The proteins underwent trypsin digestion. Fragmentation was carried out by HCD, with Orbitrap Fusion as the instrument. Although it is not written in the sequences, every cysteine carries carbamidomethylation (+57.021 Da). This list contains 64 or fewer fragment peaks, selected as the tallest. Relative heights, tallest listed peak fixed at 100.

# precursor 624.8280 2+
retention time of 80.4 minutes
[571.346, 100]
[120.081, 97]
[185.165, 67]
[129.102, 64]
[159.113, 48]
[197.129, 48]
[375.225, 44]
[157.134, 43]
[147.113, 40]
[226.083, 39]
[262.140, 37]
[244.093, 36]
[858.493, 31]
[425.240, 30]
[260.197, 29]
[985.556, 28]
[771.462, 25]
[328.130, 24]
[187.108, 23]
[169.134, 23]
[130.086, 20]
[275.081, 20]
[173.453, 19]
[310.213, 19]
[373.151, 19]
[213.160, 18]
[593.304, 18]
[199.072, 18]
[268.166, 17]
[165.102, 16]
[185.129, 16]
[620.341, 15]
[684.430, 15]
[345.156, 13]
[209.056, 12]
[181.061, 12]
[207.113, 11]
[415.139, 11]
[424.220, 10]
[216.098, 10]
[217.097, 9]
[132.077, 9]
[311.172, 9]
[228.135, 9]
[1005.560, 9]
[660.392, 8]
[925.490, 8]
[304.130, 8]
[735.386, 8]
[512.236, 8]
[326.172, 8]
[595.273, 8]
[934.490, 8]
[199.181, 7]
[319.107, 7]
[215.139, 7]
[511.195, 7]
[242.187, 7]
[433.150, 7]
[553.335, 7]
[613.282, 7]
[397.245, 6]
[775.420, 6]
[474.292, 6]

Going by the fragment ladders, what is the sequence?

Taking the precursor at m/z 624.8280 with its charge of 2+, we get a neutral mass of 1247.641 Da.

Start at 19.018 (water plus a proton) and follow the y series from the C-terminus:
y1 147.113: +128.095 = K
y2 262.140: +115.027 = D
y3 375.225: +113.085 = L/I
y4 474.292: +99.067 = V
y5 571.346: +97.054 = P
y6 684.430: +113.084 = L/I
y7 771.462: +87.032 = S
y8 858.493: +87.031 = S
y9 1005.560: +147.067 = F
From the last y ion up to MH+: 243.09 = a gap that could be D + Q, or E + N, or G + W

What the steps support is [243.09 Da]FSSLPVLDK; they leave the rest open. Each L may be isoleucine.

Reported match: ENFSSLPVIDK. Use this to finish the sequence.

The gap of 243.09 is EN, calculated 243.086.
The peptide's calculated mass is 1247.640 Da.

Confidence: 99%
Annotation:
ion	m/z
Imm-F	120.08
y1-H2O	129.10
y1-NH3	130.09
y1	147.11
a2	216.10
b2-H2O	226.08
b2	244.09
y2	262.14
int LPV	310.21
b3-H2O	373.15
y3	375.23
int SLPV	397.25
int PVID	425.24
y4	474.29
y5-H2O	553.34
y5	571.35
y6	684.43
y7	771.46
y8	858.49
y9	1005.56